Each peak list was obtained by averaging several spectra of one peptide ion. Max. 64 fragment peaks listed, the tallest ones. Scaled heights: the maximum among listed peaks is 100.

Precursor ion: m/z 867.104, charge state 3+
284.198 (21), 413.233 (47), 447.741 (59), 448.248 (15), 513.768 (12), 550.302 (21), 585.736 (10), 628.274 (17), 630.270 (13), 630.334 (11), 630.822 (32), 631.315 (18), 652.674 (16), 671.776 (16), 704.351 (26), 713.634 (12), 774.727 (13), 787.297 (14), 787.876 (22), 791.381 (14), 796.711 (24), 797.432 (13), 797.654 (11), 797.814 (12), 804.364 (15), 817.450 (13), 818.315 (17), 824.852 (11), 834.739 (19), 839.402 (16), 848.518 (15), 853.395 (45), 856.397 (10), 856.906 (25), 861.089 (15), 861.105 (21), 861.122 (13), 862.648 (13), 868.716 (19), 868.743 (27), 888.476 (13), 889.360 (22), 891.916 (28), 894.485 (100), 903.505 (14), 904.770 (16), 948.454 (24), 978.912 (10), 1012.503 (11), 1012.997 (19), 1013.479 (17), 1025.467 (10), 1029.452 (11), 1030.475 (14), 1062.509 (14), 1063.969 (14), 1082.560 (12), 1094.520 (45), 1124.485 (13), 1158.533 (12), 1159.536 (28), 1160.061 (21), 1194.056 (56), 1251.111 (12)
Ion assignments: 797.432 = y(7); 894.485 = y(8) +P; 447.741 = y(8)++; 1082.560 = y(10) +GM; 856.397 = y(15)++; 891.916 = y(16)++ +A; 948.454 = y(17)++ +L; 1012.503 = y(18)++ +Q; 1158.533 = y(20)++ +EY; 1194.056 = y(21)++ +A; 284.198 = b(3) +VLA; 413.233 = b(4) +E; 704.351 = b(6) +YQ; 817.450 = b(7) +L; 888.476 = b(8) +A; 630.334 = b(11)++ +NEK; 787.876 = b(14)++ +EEG; 853.395 = b(15)++ +M; 1029.452 = b(19)-H2O++; 861.105 = prec-H2O+++; 448.248 = y(8)++ isotope; 1012.997 = y(18)++ isotope
Matches:
1. VLAEYQLANEKEEGMPVSSLYTK, secure, 99%
Calculated monoisotopic mass: 2598.2887 Da
Intensity explained: 45%
Bond coverage: 12 of 22

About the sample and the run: Species of origin: Zea mays. Precursor fragmentation: CID.